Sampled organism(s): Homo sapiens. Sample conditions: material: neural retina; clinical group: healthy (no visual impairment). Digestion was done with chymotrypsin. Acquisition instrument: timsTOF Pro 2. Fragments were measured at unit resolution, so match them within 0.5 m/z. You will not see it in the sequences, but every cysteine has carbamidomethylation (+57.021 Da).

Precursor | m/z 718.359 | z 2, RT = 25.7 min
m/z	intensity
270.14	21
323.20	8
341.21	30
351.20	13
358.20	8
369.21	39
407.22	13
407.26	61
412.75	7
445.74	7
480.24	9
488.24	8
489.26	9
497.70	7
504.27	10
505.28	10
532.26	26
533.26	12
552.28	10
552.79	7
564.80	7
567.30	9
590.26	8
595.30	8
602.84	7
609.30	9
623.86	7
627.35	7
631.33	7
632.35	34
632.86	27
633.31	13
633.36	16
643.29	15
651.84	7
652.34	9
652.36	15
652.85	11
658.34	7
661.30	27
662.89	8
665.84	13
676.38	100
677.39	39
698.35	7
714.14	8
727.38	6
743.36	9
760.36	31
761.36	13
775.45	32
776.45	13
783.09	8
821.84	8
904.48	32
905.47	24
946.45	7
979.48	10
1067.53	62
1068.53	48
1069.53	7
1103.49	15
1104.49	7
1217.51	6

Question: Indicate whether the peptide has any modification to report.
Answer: The answer is no.

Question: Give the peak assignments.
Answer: y3 = 407.26, y6 = 676.38, y7 = 775.45, y8 = 904.48, y9 = 1067.53, y11^2 = 632.35, b3 = 270.14, b4 = 369.21, b5 = 532.26, b6 = 661.30, b7 = 760.36, y6-H2O = 658.34, y12-H2O^2 = 651.84, b4-H2O = 351.20, b6-H2O = 643.29, a4 = 341.21, a5 = 504.27, b5 13C = 533.26, y6 13C = 677.39, b7 13C = 761.36, y7 13C = 776.45, y8 13C = 905.47, y9 13C = 1068.53

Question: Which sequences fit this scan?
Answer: DGPVYEVPATPKY
Estimated confidence: confident, 99%

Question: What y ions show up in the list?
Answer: y3, y6, y7, y8, y9 and y11.

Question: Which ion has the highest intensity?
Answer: m/z 676.38 is due to y6, that is, the last 6 residues (PATPKY), charge 1+.